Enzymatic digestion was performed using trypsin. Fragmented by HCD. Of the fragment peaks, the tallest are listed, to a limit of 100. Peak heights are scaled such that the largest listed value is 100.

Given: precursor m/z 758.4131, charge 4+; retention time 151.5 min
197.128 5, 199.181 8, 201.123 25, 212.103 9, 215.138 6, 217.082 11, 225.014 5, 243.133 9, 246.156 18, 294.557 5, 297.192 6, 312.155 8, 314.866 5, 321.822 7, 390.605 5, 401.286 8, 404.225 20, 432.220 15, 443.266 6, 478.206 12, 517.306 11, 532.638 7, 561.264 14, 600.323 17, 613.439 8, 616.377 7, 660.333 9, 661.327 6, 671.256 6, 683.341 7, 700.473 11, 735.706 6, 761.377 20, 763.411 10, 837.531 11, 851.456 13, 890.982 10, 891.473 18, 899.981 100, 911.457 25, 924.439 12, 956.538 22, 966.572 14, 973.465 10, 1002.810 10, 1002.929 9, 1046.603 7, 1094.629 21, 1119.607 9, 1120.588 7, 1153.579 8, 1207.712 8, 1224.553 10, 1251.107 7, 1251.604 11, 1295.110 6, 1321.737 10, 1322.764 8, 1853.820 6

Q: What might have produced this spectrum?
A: LSNKIEVTAYIPGEGHNLQEHSIVLIR
Certainty: high

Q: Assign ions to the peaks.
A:
  201.123 b2
  215.138 int IE-CO
  243.133 int IE
  401.286 y3
  443.266 b4
  478.206 int PGEGH
  600.323 y16+++
  613.439 y5
  700.473 y6
  837.531 y7
  851.456 y15++
  890.982 y16-H2O++
  891.473 y16-NH3++
  899.981 y16++
  956.538 b9
  966.572 y8
  1094.629 y9
  1119.607 b10
  1207.712 y10

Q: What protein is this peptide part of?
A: Small ribosomal subunit protein uS12 (rpsL, Q8KAG8), residues 57 to 83.